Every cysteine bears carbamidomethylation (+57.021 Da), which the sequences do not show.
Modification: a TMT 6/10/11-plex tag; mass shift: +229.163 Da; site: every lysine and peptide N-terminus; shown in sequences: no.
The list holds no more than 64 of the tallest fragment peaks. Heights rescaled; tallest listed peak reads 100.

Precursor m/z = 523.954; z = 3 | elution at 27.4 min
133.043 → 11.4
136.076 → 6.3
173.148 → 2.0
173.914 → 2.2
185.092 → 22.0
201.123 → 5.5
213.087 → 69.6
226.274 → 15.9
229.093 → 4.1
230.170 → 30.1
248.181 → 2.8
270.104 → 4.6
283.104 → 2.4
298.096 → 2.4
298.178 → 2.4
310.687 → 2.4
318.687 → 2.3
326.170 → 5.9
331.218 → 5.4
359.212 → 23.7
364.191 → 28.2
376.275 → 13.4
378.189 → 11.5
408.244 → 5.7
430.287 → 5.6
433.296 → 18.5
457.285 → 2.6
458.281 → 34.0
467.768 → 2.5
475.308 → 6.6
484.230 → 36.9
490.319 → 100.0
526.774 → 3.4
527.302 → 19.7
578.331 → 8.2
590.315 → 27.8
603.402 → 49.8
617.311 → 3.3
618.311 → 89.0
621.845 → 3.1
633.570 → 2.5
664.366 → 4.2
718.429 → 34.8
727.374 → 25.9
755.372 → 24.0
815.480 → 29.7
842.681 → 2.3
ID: EVCHPDIGGK
Certainty: 0.99
Next best: nothing close
Molecular formula: C62[13C]8H114N16[15N]2O20S; Theoretical neutral mass: 1568.8387 Da; Matched intensity: 83%; Backbone bonds with an ion: 9 of 9; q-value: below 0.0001; Precursor neutral mass: 1568.840 Da
Explained peaks:
133.043 → 11.4 <imm C(cam)>
136.076 → 6.3 <?>
173.148 → 2.0 <?>
173.914 → 2.2 <?>
185.092 → 22.0 <internal PD-CO>
201.123 → 5.5 <?>
213.087 → 69.6 <internal PD>
226.274 → 15.9 <?>
229.093 → 4.1 <?>
230.170 → 30.1 <tag ion>
248.181 → 2.8 <?>
270.104 → 4.6 <?>
283.104 → 2.4 <?>
298.096 → 2.4 <internal CH>
298.178 → 2.4 <?>
310.687 → 2.4 <?>
318.687 → 2.3 <?>
326.170 → 5.9 <internal PDI>
331.218 → 5.4 <a1>
359.212 → 23.7 <b1>
364.191 → 28.2 <?>
376.275 → 13.4 <y1>
378.189 → 11.5 <b4^2>
408.244 → 5.7 <y6^2>
430.287 → 5.6 <a2>
433.296 → 18.5 <y2>
457.285 → 2.6 <?>
458.281 → 34.0 <b2>
467.768 → 2.5 <y7-H2O^2>
475.308 → 6.6 <?>
484.230 → 36.9 <b6^2>
490.319 → 100.0 <y3>
526.774 → 3.4 <?>
527.302 → 19.7 <?>
578.331 → 8.2 <?>
590.315 → 27.8 <a3>
603.402 → 49.8 <y4>
617.311 → 3.3 <?>
618.311 → 89.0 <b3>
621.845 → 3.1 <?>
633.570 → 2.5 <?>
664.366 → 4.2 <?>
718.429 → 34.8 <y5>
727.374 → 25.9 <a4>
755.372 → 24.0 <b4>
815.480 → 29.7 <y6>
842.681 → 2.3 <?>

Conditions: organism=Homo sapiens. Conditions of this sample: strain: SaOS-2; material: osteosarcoma cells; tmt mix: MST4 overexpression and empty vector control, three replicates each. The enzyme used for digestion was trypsin. Instrument: Orbitrap Fusion; fragmentation: HCD.